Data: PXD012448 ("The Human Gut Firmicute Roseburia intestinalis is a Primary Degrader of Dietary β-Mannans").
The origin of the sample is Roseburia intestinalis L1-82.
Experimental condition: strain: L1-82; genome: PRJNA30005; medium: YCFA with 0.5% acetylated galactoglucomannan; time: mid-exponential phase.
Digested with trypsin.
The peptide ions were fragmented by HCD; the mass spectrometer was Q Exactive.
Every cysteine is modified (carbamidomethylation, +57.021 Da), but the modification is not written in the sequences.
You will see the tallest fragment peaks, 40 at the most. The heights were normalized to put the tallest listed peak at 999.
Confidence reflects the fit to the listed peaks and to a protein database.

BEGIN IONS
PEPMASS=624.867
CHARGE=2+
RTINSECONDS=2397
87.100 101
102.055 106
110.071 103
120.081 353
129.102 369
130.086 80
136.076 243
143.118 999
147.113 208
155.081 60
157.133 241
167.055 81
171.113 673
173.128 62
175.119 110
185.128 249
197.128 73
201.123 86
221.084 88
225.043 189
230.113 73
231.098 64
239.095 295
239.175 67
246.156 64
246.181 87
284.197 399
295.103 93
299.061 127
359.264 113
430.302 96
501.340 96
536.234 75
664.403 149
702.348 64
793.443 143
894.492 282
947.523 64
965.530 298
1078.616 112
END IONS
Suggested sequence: GILATEYAALVK, firm, 99%
Modifications: none
Cleavages seen: 10 of 11
Protein: N-acetyl-gamma-glutamyl-phosphate reductase (argC, C7GEI3)
Species: Roseburia intestinalis
Observed mass: 1247.719 Da
Stretches of unproven order: G1-I2
Assigned peaks:
  102.055 imm E
  129.102 y1-H2O
  130.086 y1-NH3
  136.076 imm Y
  143.118 a2
  147.113 y1
  157.133 int. LA-CO
  171.113 b2
  185.128 int. LA
  231.098 int. TE
  246.181 y2
  284.197 b3
  359.264 y3
  430.302 y4
  501.340 y5
  664.403 y6
  793.443 y7
  894.492 y8
  947.523 y9-H2O
  965.530 y9
  1078.616 y10